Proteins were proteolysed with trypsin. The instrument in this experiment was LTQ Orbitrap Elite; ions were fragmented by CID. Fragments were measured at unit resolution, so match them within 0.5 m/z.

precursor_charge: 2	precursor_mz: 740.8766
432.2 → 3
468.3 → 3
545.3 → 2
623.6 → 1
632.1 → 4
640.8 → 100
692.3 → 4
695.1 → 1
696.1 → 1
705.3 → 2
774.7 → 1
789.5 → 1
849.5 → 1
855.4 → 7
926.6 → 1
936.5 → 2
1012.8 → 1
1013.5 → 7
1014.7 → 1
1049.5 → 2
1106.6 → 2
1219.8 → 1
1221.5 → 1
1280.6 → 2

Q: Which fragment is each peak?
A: 432.2 -> y3 +EQR; 545.3 -> y4 +I; 692.3 -> y5 +F; 855.4 -> y6 +Y; 1013.5 -> y8 +SA; 640.8 -> y11 2+ +PGL; 705.3 -> y12 2+ +E; 468.3 -> b5; 936.5 -> b9; 1049.5 -> b10 +I; 1014.7 -> y8 isotope

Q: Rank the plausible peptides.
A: AEPGLSAYFIEQR (prob. 0.99)

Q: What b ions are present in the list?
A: b5, b9 and b10.

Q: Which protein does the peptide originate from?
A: Alginate export domain-containing protein (MXAN_0219, Q1DFS2, Myxococcus xanthus), residues 156 to 168.